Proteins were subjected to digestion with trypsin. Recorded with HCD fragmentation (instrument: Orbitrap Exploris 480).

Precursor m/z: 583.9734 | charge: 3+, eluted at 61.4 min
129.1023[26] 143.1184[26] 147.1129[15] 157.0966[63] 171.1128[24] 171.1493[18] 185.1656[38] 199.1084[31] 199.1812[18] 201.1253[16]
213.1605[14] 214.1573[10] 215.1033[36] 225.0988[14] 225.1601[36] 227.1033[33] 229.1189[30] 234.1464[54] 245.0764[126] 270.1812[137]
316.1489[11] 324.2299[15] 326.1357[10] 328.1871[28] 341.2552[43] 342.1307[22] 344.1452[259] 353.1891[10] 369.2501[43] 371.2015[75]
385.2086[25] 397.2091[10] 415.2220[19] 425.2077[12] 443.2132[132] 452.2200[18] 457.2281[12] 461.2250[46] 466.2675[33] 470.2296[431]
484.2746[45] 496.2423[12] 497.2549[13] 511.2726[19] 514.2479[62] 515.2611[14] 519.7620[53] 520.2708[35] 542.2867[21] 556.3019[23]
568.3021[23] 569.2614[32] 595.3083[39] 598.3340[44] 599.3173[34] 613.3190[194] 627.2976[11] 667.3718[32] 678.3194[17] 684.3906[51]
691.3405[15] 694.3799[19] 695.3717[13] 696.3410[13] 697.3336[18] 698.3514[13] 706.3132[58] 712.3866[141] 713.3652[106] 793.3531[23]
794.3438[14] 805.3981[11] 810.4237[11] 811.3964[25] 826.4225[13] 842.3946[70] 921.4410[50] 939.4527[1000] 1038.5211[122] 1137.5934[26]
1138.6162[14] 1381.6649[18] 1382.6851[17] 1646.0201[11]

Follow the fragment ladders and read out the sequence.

Precursor at m/z 583.9734 and 3+, hence neutral mass 1748.898 Da.

y ions, from the C-terminus, starting at water plus a proton (19.018):
y1 147.1129: +128.0951 = K
y2 234.1464: +87.0335 = S
y3 371.2015: +137.0551 = H
y5 598.3340: +227.1325 = a gap, perhaps A + R, or L/I + N, or Q + V
y6 713.3652: +115.0312 = D
y7 842.3946: +129.0294 = E
y8 939.4527: +97.0581 = P
y9 1038.5211: +99.0684 = V
y10 1137.5934: +99.0723 = V
y12 1381.6649: +244.0715 = a gap, perhaps D + E, or M(+15.99) + P
Gap between the last y ion and the whole peptide (MH+): 368.24 = a gap, left open

b-ion series, N-terminus onward, starting at 1.007 (a proton):
b? 157.0966: +156.0893 = a gap, perhaps R, or G + V
b? 270.1812: +113.0846 = L/I
b? 369.2501: +99.0689 = V
b? 484.2746: +115.0245 = D
b? 613.3190: +129.0444 = E
b? 712.3866: +99.0676 = V

The steps fix [156.0893]LVDEVVPED[227.1325]HSK, where a mass stands for residues that they leave open. L stands for leucine or isoleucine, which have the same mass.

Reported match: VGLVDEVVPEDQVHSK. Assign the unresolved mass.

VG weighs 156.090, for the gap of 156.0893.
QV weighs 227.127, for the gap of 227.1325.
The whole peptide comes to 1748.894 Da, against 1748.898 measured.

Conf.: almost certain
Fragment matches:
129.10 a2
143.12 int. GL-CO
147.11 y1
157.10 b2
171.11 int. GL
185.17 int. LV-CO
199.11 int. PE-CO
201.13 int. EV-CO
213.16 int. LV
215.10 int. VD
225.10 int. HS
227.10 int. PE
229.12 int. EV
234.15 y2
245.08 int. DE
270.18 b3
326.14 int. VDE-H2O
328.19 int. LVD
341.26 a4
342.13 int. PED
344.15 int. VDE
353.19 y3-H2O
369.25 b4
371.20 y3
385.21 int. GLVD
443.21 int. VDEV
457.23 int. LVDE
461.23 y8-H2O²⁺
466.27 b5-H2O
470.23 y8²⁺
484.27 b5
519.76 y9²⁺
595.31 b6-H2O
598.33 y5
613.32 b6
684.39 a7
691.34 y12²⁺
694.38 b7-H2O
696.34 y6-NH3
706.31 int. PEDQVH
712.39 b7
713.37 y6
842.39 y7
921.44 y8-H2O
939.45 y8
1038.52 y9
1137.59 y10
1381.66 y12